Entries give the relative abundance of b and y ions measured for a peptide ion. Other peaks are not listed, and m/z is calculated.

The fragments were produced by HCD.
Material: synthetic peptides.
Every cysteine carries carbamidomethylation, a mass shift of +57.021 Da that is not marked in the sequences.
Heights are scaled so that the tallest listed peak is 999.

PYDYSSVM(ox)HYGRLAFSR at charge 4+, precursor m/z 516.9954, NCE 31
175.1190 177 y1+
261.1234 242 b2+
369.5333 135 y9+++
375.2245 79 y6++
376.1503 225 b3+
403.7352 151 y7++
409.2194 61 y3+
418.5451 105 y10+++
480.2565 62 y4+
480.5786 132 y12+++
485.2669 478 y8++
509.5893 310 y13+++
539.2136 66 b4+
553.7963 999 y9++
563.9437 251 y14+++
602.2860 626 y15+++
627.3140 700 y10++
656.6404 502 y16+++
676.8483 184 y11++
720.3643 296 y12++
763.8802 629 y13++
845.4119 279 y14++
902.9254 187 y15++

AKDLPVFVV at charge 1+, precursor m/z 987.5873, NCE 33
200.1394 389 b2+
217.1547 127 y2+
315.1663 937 b3+
364.2231 232 y3+
428.2504 784 b4+
525.3031 272 b5+
560.3442 999 y5+
624.3715 369 b6+
673.4283 90 y6+
771.4399 445 b7+
870.5084 444 b8+

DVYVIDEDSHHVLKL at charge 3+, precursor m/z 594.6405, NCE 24
132.1019 8 y1+
215.1026 310 b2+
260.1969 69 y2+
373.2809 38 y3+
373.7372 3 y6++
378.1660 249 b3+
417.2532 11 y7++
472.3493 18 y4+
474.7667 11 y8++
477.2344 83 b4+
539.2880 49 y9++
590.3184 12 b5+
596.8015 245 y10++
609.4083 22 y5+
653.3435 784 y11++
702.8777 471 y12++
705.3203 5 b12++
746.4672 5 y6+
784.4094 999 y13++
825.9097 8 b14++
833.4992 15 y7+
948.5261 9 y8+
1077.5687 5 y9+
1192.5957 23 y10+
1305.6797 16 y11+

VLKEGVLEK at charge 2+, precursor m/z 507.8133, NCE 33
147.1128 281 y1+
213.1598 140 b2+
276.1554 115 y2+
341.2547 13 b3+
389.2395 133 y3+
401.7371 498 y7++
458.2791 289 y8++
470.2973 62 b4+
488.3079 24 y4+
527.3188 138 b5+
545.3293 267 y5+
626.3872 43 b6+
674.3719 725 y6+
739.4713 30 b7+
802.4669 999 y7+
868.5139 24 b8+
915.5510 215 y8+

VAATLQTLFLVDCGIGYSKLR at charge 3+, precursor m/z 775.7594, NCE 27
171.1128 843 b2+
175.1190 558 y1+
242.1499 440 b3+
343.1976 282 b4+
584.7926 244 y10++
634.3268 173 y11++
690.8688 240 y12++
723.4148 277 y6+
764.4030 590 y13++
820.9451 395 y14++
871.4689 732 y15++
935.4982 999 y16++
992.0402 333 y17++
1042.5641 613 y18++
1053.5510 294 y9+
1078.0826 542 y19++
1113.6012 296 y20++
1168.5779 217 y10+

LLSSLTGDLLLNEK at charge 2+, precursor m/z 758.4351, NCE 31
147.1128 208 y1+
227.1754 849 b2+
276.1554 94 y2+
314.2074 240 b3+
390.1983 462 y3+
401.2395 178 b4+
501.7769 38 y9++
503.2824 464 y4+
514.3235 60 b5+
615.3712 41 b6+
616.3665 217 y5+
729.4505 200 y6+
787.4196 100 b8+
844.4775 131 y7+
900.5037 86 b9+
901.4989 712 y8+
1002.5466 999 y9+
1115.6306 229 y10+
1202.6627 209 y11+
1289.6947 797 y12+
1402.7788 47 y13+

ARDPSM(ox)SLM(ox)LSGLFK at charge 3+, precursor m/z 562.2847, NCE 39
147.1128 999 y1+
204.1363 56 y3++
228.1455 112 b2+
294.1812 825 y2+
337.6500 110 b6++
343.1725 637 b3+
381.1660 112 b7++
407.2653 124 y3+
437.7080 41 b8++
440.2252 115 b4+
464.2867 311 y4+
527.2573 642 b5+
551.3188 673 y5+
567.7678 140 b10++
664.4028 543 y6+
674.2927 276 b6+
761.3246 671 b7+
811.4382 468 y7+
874.4088 152 b8+
924.5223 37 y8+
1011.5543 47 y9+
1134.5282 172 b10+

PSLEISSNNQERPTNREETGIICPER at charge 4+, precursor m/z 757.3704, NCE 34
175.1190 362 y1+
185.0921 637 b2+
298.1761 220 b3+
337.6682 10 y5++
401.2143 77 y3+
427.2187 403 b4+
540.3028 46 b5+
561.2449 61 y4+
609.9758 77 y15+++
627.3348 11 b6+
652.9901 13 y16+++
674.3290 70 y5+
680.3379 27 y11++
695.6763 25 y17+++
728.3489 27 b19+++
733.6906 34 y18+++
737.3594 29 y12++
771.7048 44 y19+++
787.4131 17 y6+
800.7155 197 y20+++
828.4098 26 b8+
829.7262 926 y21+++
836.4096 180 y14++
844.4346 66 y7+
867.4209 839 y22+++
910.4351 870 y23+++
914.4601 67 y15++
942.4527 73 b9+
945.4822 83 y8+
948.1298 654 y24+++
977.1404 999 y25+++
1074.5248 31 y9+
1092.0198 27 b19++
1120.5305 12 b20++
1157.0537 25 y19++
1177.0725 15 b21++
1203.5674 33 y10+

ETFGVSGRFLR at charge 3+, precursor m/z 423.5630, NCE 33
175.1190 213 y1+
231.0975 26 b2+
288.2030 28 y2+
324.7007 22 y5++
368.2166 266 y6++
417.7509 128 y7++
435.2714 61 y3+
446.2616 999 y8++
519.7958 560 y9++
570.3196 76 y10++
735.4260 38 y6+